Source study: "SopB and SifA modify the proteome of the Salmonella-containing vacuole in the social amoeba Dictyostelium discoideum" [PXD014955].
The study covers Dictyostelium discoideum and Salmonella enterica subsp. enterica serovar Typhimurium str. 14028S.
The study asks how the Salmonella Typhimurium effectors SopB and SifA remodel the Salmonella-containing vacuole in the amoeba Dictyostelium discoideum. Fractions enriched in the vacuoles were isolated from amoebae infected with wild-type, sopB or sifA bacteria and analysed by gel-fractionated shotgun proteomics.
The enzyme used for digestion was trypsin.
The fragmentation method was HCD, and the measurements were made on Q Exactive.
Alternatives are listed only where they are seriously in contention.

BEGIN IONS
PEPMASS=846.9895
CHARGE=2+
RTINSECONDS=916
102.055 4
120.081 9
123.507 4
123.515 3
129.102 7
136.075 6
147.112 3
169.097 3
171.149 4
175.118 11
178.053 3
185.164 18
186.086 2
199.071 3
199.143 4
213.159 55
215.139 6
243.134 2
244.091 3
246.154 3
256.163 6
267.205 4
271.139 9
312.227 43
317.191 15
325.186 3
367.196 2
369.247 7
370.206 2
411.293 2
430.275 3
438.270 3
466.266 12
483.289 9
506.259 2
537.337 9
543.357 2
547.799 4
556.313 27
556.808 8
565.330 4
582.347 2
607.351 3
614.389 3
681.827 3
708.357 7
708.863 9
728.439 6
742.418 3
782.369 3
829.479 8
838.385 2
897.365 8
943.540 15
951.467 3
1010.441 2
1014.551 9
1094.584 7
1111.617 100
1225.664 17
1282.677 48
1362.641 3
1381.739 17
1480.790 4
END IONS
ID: VLVVGNPANTNALIAAR 99%
Modifications: none; Mass error: -2.2 ppm; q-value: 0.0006; Protein's organism: Dictyostelium discoideum; Observed mass: 1691.964 Da; Order not shown by the fragments: V1-L2
Explained peaks: internal PA at 169.097; internal VV-CO at 171.149; y1 at 175.118; a2 at 185.164; internal AN at 186.086; internal VV at 199.143; b2 at 213.159; y2 at 246.154; internal VVG at 256.163; internal VGN at 271.139; b3 at 312.227; y3 at 317.191; internal LVVG at 369.247; internal VVGN at 370.206; b4 at 411.293; y4 at 430.275; y5 at 543.357; y11-NH3++ at 547.799; y11++ at 556.313; b6-NH3 at 565.330; b6 at 582.347; y6 at 614.389; y7 at 728.439; y8 at 829.479; y9 at 943.540; y10 at 1014.551; y11-NH3 at 1094.584; y11 at 1111.617; y12 at 1225.664; y13 at 1282.677; y14 at 1381.739; y15 at 1480.790